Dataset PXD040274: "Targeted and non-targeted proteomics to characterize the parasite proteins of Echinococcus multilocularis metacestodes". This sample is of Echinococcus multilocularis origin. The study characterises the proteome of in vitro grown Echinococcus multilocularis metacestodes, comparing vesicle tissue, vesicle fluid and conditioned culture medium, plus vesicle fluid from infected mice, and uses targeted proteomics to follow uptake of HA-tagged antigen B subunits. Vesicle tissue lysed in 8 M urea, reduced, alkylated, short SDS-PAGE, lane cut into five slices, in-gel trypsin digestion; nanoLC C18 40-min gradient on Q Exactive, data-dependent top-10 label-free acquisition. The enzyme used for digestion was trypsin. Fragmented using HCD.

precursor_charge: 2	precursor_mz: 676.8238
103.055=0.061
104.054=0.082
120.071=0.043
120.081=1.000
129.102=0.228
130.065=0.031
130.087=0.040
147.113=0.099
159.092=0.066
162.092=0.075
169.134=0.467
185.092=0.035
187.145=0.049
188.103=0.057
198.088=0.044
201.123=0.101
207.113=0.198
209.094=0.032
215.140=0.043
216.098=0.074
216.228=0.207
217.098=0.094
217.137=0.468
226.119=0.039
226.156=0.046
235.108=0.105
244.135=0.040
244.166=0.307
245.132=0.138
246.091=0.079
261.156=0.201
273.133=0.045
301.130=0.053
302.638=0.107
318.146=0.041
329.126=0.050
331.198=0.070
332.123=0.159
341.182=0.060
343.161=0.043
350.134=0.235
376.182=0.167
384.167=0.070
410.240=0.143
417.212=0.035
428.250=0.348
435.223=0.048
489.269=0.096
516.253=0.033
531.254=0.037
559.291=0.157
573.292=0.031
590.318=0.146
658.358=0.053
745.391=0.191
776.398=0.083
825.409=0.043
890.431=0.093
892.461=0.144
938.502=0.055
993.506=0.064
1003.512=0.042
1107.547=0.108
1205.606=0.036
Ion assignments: y1 +K (147.113), y2 +N (261.156), y3 +D (376.182), y4 +I (489.269), y5 +T (590.318), y6 +W (776.398), y7 +N (890.431), y8 +I (1003.512), b2 +FS (235.108), b3 +D (350.134), y1-18 (129.102), y1-17 (130.087), y5-17 (573.292), b2-18 (217.098), b3-18 (332.123), a2 (207.113), internal-DIN (343.161), imm. F (120.081), imm. W (159.092)
Proposed peptides:
* FSDINWTIDNK [0.90]
PTMs: none; Calculated monoisotopic mass: 1351.6408 Da; Error: -5.7 ppm; Matched intensity: 41%; Bonds covered: 9 of 10; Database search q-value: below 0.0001; Protein match: Prolyl endopeptidase (A0A068YA74); Location: 172-182; Observed mass: 1351.633 Da; Residues the ladder does not order: F1-S2
Probably mixed in: IMNTFSVMPSPK, 2+, precursor 676.34. Ions: y2 (244.166), b2 (245.132), y3 (331.198), y4 (428.250), y5 (559.291), y6 (658.358), y7 (745.391), y8 (892.461), y9 (993.506), y10 (1107.547)